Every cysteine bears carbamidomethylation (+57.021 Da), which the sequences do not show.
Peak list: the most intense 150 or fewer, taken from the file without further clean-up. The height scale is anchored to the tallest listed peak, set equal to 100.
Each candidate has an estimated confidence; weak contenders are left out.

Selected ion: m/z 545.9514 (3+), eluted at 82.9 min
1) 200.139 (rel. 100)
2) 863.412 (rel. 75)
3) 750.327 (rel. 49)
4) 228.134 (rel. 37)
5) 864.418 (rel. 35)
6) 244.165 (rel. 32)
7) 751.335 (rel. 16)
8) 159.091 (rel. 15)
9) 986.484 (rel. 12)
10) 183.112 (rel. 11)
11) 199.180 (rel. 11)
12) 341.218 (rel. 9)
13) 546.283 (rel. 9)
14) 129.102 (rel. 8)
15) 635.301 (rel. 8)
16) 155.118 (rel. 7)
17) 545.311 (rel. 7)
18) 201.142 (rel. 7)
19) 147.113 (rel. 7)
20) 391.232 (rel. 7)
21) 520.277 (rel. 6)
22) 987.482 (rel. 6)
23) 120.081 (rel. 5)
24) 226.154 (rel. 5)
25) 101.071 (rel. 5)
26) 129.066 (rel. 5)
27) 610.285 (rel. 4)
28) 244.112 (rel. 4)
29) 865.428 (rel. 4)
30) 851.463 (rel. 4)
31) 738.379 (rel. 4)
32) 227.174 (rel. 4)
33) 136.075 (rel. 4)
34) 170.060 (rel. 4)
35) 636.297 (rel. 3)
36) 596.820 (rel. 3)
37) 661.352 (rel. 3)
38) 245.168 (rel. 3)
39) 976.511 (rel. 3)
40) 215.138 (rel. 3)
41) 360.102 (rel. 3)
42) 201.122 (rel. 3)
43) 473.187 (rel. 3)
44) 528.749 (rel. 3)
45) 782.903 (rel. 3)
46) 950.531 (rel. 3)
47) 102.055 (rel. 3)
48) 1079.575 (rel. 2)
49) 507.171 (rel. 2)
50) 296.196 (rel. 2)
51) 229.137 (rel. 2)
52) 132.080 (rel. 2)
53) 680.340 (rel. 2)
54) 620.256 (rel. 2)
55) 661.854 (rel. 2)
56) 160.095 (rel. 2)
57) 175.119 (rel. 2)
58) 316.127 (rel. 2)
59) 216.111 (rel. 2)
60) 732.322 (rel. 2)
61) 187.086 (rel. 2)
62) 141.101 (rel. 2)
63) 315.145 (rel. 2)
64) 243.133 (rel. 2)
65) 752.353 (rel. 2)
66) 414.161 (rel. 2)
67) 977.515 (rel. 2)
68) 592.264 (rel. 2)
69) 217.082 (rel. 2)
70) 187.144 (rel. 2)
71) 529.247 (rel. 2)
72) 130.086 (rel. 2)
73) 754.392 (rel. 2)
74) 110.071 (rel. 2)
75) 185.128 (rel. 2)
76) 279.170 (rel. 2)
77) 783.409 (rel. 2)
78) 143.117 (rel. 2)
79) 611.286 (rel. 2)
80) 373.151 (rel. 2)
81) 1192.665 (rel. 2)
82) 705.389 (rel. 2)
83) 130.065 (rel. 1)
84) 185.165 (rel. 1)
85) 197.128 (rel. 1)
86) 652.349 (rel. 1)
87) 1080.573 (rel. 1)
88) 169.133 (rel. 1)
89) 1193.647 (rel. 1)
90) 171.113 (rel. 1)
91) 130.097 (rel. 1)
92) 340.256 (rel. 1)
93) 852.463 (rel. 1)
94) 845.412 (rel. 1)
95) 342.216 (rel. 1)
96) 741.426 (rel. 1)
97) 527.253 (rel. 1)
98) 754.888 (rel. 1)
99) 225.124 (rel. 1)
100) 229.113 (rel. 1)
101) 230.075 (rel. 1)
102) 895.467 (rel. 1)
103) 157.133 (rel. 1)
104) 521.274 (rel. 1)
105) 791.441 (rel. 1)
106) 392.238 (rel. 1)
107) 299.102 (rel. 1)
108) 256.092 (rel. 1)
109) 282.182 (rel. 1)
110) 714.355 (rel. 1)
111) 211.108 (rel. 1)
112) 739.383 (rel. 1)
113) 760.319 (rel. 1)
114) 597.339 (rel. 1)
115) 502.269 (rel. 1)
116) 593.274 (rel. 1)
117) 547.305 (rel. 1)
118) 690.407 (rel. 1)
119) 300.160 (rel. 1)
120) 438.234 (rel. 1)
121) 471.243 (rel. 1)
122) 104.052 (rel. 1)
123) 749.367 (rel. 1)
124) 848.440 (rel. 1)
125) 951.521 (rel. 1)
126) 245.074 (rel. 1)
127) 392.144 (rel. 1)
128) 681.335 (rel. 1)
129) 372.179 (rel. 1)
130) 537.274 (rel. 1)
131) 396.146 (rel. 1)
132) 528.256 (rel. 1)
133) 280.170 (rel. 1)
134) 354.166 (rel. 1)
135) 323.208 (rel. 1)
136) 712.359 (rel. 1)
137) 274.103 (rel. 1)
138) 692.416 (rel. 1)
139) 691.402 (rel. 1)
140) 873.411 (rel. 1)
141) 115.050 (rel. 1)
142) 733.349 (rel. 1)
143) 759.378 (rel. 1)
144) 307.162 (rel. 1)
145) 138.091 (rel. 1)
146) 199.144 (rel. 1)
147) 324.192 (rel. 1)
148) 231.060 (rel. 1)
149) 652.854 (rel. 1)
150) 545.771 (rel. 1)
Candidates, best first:
- AGWELEVIKGDYQK (very likely, 90%)
Modified residues: none
Formula: C75H114N18O23
Error: +1.2 ppm
Explained intensity: 13%
Bonds covered: 12 of 13
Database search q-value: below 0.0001
Order taken from the database: G10-D11
Fragment ions: 147.11 is y1+, 138.09 is y2++, 438.23 is y3+, 610.29 is y5+, 738.38 is y6+, 851.46 is y7+, 950.53 is y8+, 1079.58 is y9+, 1192.67 is y10+, 661.35 is y11++, 754.39 is y12++, 782.90 is y13++, 129.07 is b2+, 315.15 is b3+, 681.34 is b12++, 129.10 is y1-H2O+, 130.09 is y1-NH3+, 211.11 is y3-NH3++, 652.35 is y11-H2O++, 101.07 is a2+, 102.06 is immonium E, 136.08 is immonium Y, 159.09 is immonium W, 160.10 is immonium W isotope, 611.29 is y5+ isotope, 652.85 is y11-H2O++ isotope, 661.85 is y11++ isotope, 739.38 is y6+ isotope, 754.89 is y12++ isotope, 783.41 is y13++ isotope, 852.46 is y7+ isotope, 1080.57 is y9+ isotope
Looks chimeric with: NLIDDEFPK (2+), giving 228.13 is b2+, 244.17 is y2+, 341.22 is b3+, 391.23 is y3+, 520.28 is y4+, 635.30 is y5+, 750.33 is y6+, 863.41 is y7+

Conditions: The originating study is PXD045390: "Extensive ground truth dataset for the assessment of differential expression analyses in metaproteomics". The protease here was trypsin. MS/MS on Orbitrap Exploris 480, fragmentation by HCD.